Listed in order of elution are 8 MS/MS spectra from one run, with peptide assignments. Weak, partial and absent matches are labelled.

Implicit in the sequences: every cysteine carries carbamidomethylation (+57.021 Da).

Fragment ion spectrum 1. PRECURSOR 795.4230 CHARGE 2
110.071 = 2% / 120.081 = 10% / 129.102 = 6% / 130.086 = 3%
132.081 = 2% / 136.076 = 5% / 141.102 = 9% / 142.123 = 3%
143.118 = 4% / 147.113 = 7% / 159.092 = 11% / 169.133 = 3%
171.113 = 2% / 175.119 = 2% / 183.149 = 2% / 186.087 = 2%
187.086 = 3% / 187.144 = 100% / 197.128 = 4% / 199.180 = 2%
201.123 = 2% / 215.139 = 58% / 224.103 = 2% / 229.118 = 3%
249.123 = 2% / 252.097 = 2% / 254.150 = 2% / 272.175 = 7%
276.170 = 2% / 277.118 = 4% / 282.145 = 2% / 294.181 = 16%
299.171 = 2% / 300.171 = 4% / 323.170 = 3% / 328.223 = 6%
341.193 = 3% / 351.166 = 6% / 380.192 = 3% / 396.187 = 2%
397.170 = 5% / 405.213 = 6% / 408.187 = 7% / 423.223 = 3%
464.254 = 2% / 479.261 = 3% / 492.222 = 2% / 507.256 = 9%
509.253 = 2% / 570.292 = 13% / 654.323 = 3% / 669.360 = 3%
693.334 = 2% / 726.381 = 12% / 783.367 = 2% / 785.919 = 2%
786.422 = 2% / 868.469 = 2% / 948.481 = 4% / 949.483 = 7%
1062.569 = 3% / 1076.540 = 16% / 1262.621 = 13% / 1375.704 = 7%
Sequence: TILWN(-17.03)GPVGVFEFK [fair]
Observed mass: 1588.831 Da
Ions assigned: {"Imm-F": 120.08, "y1-H2O": 129.10, "y1-NH3": 130.09, "y1": 147.11, "Imm-W": 159.09, "a2": 187.14, "b2-H2O": 197.13, "b2": 215.14, "int. FE-CO": 249.12, "int. N(-17.03)GP": 252.10, "int. GPV": 254.15, "int. LW-CO": 272.18, "y2-H2O": 276.17, "int. FE": 277.12, "y2": 294.18, "int. LW": 300.17, "b3": 328.22, "int. N(-17.03)GPV": 351.17, "y3-H2O": 405.21, "y3": 423.22, "y4": 570.29, "y5": 669.36, "y6": 726.38, "p-H2O²⁺": 786.42, "y10": 1076.54, "y11": 1262.62, "y12": 1375.70}

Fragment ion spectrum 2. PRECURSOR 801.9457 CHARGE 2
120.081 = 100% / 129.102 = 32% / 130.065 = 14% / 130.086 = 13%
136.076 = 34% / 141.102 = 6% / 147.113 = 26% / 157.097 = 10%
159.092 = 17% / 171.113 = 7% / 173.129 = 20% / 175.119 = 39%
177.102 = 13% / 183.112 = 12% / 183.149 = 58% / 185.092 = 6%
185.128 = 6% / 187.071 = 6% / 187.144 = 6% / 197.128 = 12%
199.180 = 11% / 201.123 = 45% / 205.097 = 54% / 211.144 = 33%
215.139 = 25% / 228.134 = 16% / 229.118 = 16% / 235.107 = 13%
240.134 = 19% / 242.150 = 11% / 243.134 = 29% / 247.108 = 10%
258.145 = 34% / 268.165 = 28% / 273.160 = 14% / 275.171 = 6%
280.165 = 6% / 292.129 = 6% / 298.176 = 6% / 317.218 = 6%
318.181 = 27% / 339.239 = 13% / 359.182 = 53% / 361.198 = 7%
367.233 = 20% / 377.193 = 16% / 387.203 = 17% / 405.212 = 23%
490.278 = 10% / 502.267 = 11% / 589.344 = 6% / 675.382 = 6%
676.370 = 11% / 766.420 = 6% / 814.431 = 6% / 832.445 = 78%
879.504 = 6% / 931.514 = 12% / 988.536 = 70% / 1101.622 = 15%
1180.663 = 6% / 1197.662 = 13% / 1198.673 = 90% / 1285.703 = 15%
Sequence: FGLSPLGVGWVIW(+15.99)R [fair]
Observed mass: 1601.877 Da
Ions assigned: {"Imm-F": 120.08, "int. GV-CO": 129.10, "int. GV": 157.10, "Imm-W": 159.09, "int. GL": 171.11, "int. LS-CO": 173.13, "y1": 175.12, "a2": 177.10, "int. LS-H2O": 183.11, "int. PL-CO": 183.15, "int. SP": 185.09, "int. LS": 201.12, "b2": 205.10, "int. PL": 211.14, "int. GLS-H2O": 240.13, "int. GLS": 258.15, "int. PLG": 268.17, "int. LSP-H2O": 280.17, "int. LSP": 298.18, "b3": 318.18, "y2-H2O": 359.18, "int. PLGV": 367.23, "y2": 377.19, "b4-H2O": 387.20, "b4": 405.21, "y3": 490.28, "b5": 502.27, "y4": 589.34, "y6": 832.45, "y7": 931.51, "y8": 988.54, "y9": 1101.62, "y10": 1198.67, "y11": 1285.70}

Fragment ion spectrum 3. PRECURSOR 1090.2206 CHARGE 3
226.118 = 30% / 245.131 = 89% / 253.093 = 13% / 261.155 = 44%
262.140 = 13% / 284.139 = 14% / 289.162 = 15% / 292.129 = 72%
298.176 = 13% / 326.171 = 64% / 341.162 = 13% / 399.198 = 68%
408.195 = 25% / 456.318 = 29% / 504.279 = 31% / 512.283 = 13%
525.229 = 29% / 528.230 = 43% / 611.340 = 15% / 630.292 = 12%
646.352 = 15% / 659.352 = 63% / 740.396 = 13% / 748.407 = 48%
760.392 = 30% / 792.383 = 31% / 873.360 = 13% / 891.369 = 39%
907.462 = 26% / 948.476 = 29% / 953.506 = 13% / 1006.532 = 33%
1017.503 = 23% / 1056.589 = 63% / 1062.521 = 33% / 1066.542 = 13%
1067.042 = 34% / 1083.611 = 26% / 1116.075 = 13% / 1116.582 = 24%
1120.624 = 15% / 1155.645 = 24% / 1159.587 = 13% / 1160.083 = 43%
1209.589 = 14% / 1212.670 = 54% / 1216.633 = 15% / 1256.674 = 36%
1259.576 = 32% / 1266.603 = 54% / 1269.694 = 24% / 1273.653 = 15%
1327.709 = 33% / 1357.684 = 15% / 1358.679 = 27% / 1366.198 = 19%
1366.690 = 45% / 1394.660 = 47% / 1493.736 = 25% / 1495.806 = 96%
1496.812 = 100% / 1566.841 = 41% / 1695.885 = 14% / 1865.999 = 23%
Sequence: MIYQGENLSVDYIEN(+0.98)GIAHLVFNAAGSVNK as its M+1 isotope [fair] / MIYQGENLSVDYIENGIAHLVFNAAGSVNK as its M+2 isotope [speculative] / MIYQGEN(+0.98)LSVDYIENGIAHLVFNAAGSVNK as its M+1 isotope [speculative]
Observed mass: 3267.640 Da (M+1 peak)
Ions assigned for the first candidate: {"b2": 245.13, "y2": 261.16, "b3": 408.20, "y5": 504.28, "y7": 646.35, "y8": 760.39, "y9": 907.46, "y10": 1006.53, "y20²⁺": 1067.04, "y21²⁺": 1116.58, "y22²⁺": 1160.08, "y23²⁺": 1216.63, "y12": 1256.67, "y24²⁺": 1273.65, "y13": 1327.71, "y26-H2O²⁺": 1357.68, "y26²⁺": 1366.69}

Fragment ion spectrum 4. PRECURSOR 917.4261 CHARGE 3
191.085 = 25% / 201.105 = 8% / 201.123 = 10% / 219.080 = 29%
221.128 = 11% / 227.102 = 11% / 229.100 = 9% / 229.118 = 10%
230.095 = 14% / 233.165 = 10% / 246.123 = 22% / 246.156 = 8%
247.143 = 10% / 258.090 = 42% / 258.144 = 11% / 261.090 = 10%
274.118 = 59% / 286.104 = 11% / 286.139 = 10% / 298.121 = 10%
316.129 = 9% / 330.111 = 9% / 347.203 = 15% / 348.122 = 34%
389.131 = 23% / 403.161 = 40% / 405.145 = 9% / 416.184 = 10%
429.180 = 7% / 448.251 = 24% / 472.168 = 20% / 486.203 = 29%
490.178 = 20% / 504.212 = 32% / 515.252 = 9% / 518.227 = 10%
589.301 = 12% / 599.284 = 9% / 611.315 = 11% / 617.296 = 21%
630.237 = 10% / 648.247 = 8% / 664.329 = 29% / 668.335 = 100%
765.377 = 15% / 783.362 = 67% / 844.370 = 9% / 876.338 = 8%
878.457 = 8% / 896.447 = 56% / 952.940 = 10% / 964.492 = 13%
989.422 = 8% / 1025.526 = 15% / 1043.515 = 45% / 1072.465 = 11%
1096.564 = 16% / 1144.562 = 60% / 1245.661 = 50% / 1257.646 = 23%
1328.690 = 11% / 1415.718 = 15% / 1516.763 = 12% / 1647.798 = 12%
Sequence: SMEVGIPMPCMTSALTFLDGYTTAR as its M+1 isotope [firm]
Observed mass: 2749.256 Da (M+1 peak)
Residues the ladder does not order: S1-M2, V4-G5, P7-M8, P9-C10, A24-R25
Ions assigned: {"a2": 191.09, "int. PM-CO": 201.11, "int. EV-CO": 201.12, "b2": 219.08, "int. PM": 229.10, "int. EV": 229.12, "int. PC-CO": 230.10, "y2": 246.16, "int. PC": 258.09, "int. ME": 261.09, "int. EVG": 286.14, "b3-H2O": 330.11, "y3": 347.20, "b3": 348.12, "int. MPC": 389.13, "b4-H2O": 429.18, "y4": 448.25, "b5-H2O": 486.20, "int. PCMT": 490.18, "b5": 504.21, "a6": 589.30, "b6-H2O": 599.28, "y5": 611.32, "b6": 617.30, "int. PCMTSA": 648.25, "y6": 668.34, "y7": 783.36, "y8": 896.45, "y17²⁺": 952.94, "y9": 1043.52, "y10": 1144.56, "y11": 1257.65, "y12": 1328.69, "y13": 1415.72, "y14": 1516.76, "y15": 1647.80}

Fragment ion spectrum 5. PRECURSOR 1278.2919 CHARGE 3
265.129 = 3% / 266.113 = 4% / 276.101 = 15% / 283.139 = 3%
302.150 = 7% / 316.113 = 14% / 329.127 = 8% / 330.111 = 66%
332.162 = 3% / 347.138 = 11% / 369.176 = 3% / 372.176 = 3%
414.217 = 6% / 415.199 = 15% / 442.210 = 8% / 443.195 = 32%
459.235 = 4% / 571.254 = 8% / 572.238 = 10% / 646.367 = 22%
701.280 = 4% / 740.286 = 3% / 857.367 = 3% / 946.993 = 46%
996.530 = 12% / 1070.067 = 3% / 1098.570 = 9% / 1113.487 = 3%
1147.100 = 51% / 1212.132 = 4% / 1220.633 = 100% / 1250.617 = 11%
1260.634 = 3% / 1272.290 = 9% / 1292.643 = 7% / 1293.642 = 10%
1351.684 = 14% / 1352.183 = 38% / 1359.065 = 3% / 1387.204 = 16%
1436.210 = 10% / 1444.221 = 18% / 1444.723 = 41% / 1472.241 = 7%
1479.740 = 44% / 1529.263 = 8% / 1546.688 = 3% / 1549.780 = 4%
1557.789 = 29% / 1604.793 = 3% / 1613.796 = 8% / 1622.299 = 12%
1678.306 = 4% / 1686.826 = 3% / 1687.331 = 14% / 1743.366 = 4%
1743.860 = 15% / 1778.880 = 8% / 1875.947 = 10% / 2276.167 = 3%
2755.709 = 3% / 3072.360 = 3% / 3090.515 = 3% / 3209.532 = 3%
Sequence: QM(+15.99)ALEEGVANAFDFPGFVPAYIRPLFCEGIGPFR as its M+1 isotope [firm]
Observed mass: 3831.854 Da (M+1 peak)
Residues the ladder does not order: Q1-M2, G7-V8, F12-D13, P19-R23, P24-E28, G29-R34
Ions assigned: {"b2": 276.10, "b3-CH4SO": 283.14, "int. FPG": 302.15, "int. EEG": 316.11, "b3-H2O": 329.13, "b3-NH3": 330.11, "int. M(+15.99)AL": 332.16, "b3": 347.14, "int. LEE": 372.18, "b4-H2O": 442.21, "b4-NH3": 443.20, "y4-NH3": 459.24, "b5-H2O": 571.25, "b5-NH3": 572.24, "y6": 646.37, "b6-NH3": 701.28, "b8-NH3": 857.37, "y16²⁺": 946.99, "y17²⁺": 996.53, "y18²⁺": 1070.07, "y19²⁺": 1098.57, "b11-NH3": 1113.49, "y20²⁺": 1147.10, "y21-NH3²⁺": 1212.13, "y21²⁺": 1220.63, "p-NH3³⁺": 1272.29, "y11": 1292.64, "y11 isotope": 1293.64, "y23²⁺": 1351.68, "y23²⁺ isotope": 1352.18, "y24²⁺": 1387.20, "y25²⁺": 1444.22, "y25²⁺ isotope": 1444.72, "y26²⁺": 1479.74, "y28²⁺": 1557.79, "y29-NH3²⁺": 1613.80, "y30-NH3²⁺": 1678.31, "y30²⁺": 1686.83, "y30²⁺ isotope": 1687.33, "y31²⁺": 1743.37, "y31²⁺ isotope": 1743.86, "y32²⁺": 1778.88, "y16-NH3": 1875.95, "y20-NH3": 2276.17}

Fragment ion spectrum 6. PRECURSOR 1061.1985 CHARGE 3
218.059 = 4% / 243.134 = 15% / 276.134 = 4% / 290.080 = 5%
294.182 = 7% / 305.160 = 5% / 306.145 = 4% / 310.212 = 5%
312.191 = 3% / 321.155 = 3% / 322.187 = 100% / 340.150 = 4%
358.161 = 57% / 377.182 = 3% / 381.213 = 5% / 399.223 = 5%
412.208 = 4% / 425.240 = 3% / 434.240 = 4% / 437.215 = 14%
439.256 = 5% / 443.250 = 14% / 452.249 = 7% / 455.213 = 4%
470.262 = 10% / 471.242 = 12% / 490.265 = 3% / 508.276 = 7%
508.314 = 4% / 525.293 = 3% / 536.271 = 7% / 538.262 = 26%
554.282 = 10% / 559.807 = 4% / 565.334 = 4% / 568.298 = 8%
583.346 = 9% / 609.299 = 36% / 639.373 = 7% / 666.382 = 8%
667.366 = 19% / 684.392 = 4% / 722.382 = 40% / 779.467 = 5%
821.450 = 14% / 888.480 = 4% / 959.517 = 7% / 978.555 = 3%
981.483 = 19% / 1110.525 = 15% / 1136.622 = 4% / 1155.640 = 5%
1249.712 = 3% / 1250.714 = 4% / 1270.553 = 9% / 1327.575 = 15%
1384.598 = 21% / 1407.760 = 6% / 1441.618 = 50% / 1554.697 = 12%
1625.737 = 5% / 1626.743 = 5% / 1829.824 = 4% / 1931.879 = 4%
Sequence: LEDLPVPTLSAITGFALGGGCECVLATDFR as its M+2 isotope [firm]
Observed mass: 3180.574 Da (M+2 peak)
Residues the ladder does not order: L1-E2, P7-L9, S10-A11, F29-R30
Ions assigned: {"int. GC": 218.06, "b2": 243.13, "int. GFA": 276.13, "int. CE": 290.08, "int. PVP": 294.18, "y2-NH3": 305.16, "int. TGF": 306.15, "int. LPV": 310.21, "int. PTL": 312.19, "y2": 322.19, "b3-H2O": 340.15, "b3": 358.16, "int. TGFA": 377.18, "int. PTLS": 399.22, "int. DLPV": 425.24, "y3": 437.22, "a4": 443.25, "int. EDLP": 455.21, "int. PTLSA": 470.26, "b4": 471.24, "int. PVPTL": 508.31, "y4": 538.26, "b5": 568.30, "int. PTLSAI": 583.35, "y5": 609.30, "a6": 639.37, "b6": 667.37, "y6": 722.38, "y7": 821.45, "b9": 978.56, "y8": 981.48, "y9": 1110.53, "b11": 1136.62, "b12": 1249.71, "b12 isotope": 1250.71, "y10": 1270.55, "y11": 1327.58, "y12": 1384.60, "b14": 1407.76, "y13": 1441.62, "y14": 1554.70, "y15": 1625.74, "y15 isotope": 1626.74, "y17": 1829.82}

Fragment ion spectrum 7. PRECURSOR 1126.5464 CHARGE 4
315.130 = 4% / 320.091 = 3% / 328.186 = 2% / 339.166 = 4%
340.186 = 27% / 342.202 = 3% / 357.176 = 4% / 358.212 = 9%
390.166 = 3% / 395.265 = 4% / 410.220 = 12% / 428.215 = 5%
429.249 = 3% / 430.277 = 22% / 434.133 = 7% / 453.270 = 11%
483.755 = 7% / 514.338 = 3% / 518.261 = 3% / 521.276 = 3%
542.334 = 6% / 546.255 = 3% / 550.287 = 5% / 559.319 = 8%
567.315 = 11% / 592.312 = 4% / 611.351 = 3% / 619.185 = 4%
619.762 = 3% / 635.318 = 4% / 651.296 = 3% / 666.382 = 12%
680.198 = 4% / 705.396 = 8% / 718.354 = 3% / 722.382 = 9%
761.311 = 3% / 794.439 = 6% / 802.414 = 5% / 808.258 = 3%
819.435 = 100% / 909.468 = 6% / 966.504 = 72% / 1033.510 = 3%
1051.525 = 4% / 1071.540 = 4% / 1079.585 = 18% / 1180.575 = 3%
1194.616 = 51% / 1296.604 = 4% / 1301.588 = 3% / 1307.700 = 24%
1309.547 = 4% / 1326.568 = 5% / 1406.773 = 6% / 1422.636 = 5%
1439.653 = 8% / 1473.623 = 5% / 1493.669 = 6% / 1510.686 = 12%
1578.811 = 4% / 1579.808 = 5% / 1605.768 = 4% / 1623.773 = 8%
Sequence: IAPIFYNTMEDSGALPIELNVQDMNM(+15.99)GDVIDIFPYEGVVR as its M+1 isotope [tentative] / IAPIFYNTMEDSGALPIELNVQDM(+15.99)NMGDVIDIFPYEGVVR as its M+1 isotope [speculative]
Observed mass: 4502.156 Da (M+1 peak)
Ions assigned for the first candidate: {"int. M(+15.99)GD": 320.09, "int. DVI": 328.19, "int. ELN-H2O": 339.17, "int. PIE": 340.19, "int. IDI": 342.20, "int. ELN": 357.18, "int. PIF": 358.21, "int. PYE": 390.17, "b4": 395.27, "y7²⁺": 410.22, "int. APIF": 429.25, "y4": 430.28, "int. NM(+15.99)GD": 434.13, "int. LPIE": 453.27, "y8²⁺": 483.76, "a5": 514.34, "int. PIFY": 521.28, "b5": 542.33, "int. PYEGV": 546.26, "y5": 559.32, "int. PIELN": 567.32, "int. PIFYN": 635.32, "int. PIELNV": 666.38, "b6": 705.40, "y6": 722.38, "b7-NH3": 802.41, "b7": 819.44, "y8": 966.50, "b9-H2O": 1033.51, "b9": 1051.53, "y9": 1079.59, "b10": 1180.58, "y10": 1194.62, "y11": 1307.70, "y12": 1406.77, "b13-NH3": 1422.64, "b13": 1439.65, "b14-NH3": 1493.67, "b14": 1510.69, "y14": 1578.81, "y14 isotope": 1579.81, "b15-H2O": 1605.77, "b15": 1623.77}

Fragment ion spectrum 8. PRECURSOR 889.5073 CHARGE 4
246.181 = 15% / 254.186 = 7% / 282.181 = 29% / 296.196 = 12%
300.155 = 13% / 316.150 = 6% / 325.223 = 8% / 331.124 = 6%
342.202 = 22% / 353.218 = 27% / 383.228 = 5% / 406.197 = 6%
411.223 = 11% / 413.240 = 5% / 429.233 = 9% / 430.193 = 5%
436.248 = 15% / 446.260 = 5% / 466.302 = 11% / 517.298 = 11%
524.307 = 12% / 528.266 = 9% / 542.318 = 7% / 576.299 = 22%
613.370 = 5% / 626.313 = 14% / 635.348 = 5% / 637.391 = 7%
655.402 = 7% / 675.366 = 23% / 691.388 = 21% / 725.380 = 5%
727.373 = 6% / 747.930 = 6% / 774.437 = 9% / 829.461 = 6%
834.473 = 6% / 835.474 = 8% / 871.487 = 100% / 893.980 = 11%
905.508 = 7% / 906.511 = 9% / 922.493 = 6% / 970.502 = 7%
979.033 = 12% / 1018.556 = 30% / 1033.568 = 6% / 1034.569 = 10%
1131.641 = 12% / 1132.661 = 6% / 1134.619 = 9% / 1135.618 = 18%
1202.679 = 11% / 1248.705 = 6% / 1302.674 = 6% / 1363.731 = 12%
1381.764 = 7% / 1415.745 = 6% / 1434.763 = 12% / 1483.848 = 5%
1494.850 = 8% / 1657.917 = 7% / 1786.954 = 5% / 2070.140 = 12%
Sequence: LSIDLLLEEAQRLYELGIPAIALFPVVSQDVK as its M+2 isotope [firm]
Observed mass: 3554.000 Da (M+2 peak)
Residues the ladder does not order: L1-D4, L7-R12, L16-G17, P19-I21, S28-D30, V31-K32
Ions assigned: {"y2": 246.18, "int. IPA": 282.18, "b3-H2O": 296.20, "int. ELG": 300.16, "int. SID": 316.15, "int. SQD": 331.12, "int. IDL": 342.20, "int. PAIA": 353.22, "int. PVVS": 383.23, "int. LYE": 406.20, "b4-H2O": 411.22, "int. ELGI": 413.24, "b4": 429.23, "int. VSQD": 430.19, "y8²⁺": 436.25, "int. PAIAL": 466.30, "b5-H2O": 524.31, "b5": 542.32, "y5": 576.30, "int. PAIALF": 613.37, "int. PVVSQD": 626.31, "b6-H2O": 637.39, "b6": 655.40, "y6": 675.37, "b12²⁺": 691.39, "b13²⁺": 747.93, "y7": 774.44, "b14²⁺": 829.46, "y8": 871.49, "b15²⁺": 893.98, "b17²⁺": 979.03, "y9": 1018.56, "y10": 1131.64, "y11": 1202.68, "b12": 1381.76, "y14": 1483.85, "b13": 1494.85, "b14": 1657.92, "b15": 1786.95, "b18": 2070.14}

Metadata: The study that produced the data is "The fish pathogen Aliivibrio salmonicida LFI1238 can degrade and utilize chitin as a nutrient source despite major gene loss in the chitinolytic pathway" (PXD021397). Species sampled: Aliivibrio salmonicida LFI1238. Sample details: strain: LFI1238; medium: minimal medium with 1% beta-chitin as sole carbon source; time: mid-exponential phase. The proteins had been digested by trypsin. Instrument and fragmentation method: Q Exactive, HCD.